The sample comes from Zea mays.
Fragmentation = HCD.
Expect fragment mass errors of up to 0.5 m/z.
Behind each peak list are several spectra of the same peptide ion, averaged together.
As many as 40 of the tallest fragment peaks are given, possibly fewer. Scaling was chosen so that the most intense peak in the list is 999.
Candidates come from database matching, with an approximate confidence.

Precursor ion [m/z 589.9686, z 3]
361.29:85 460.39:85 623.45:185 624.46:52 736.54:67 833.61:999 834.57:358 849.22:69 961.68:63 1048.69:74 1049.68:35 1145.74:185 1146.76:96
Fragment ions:
361.29  y3 +SVR
460.39  y4 +V
623.45  y5 +Y
736.54  y6 +I
833.61  y7 +P
961.68  y8 +K
1048.69  y9 +S
1145.74  y10 +P
849.22  y15++
624.46  y5 isotope
834.57  y7 isotope
1049.68  y9 isotope
1146.76  y10 isotope
Leading candidate: AYDGTDPSKPIYVSVR (very high, 99%)
Modifications: none; Elemental formula: C79H122N20O26; Bond coverage: 9 of 15; Order taken from the database: Y2-D6, S14-R16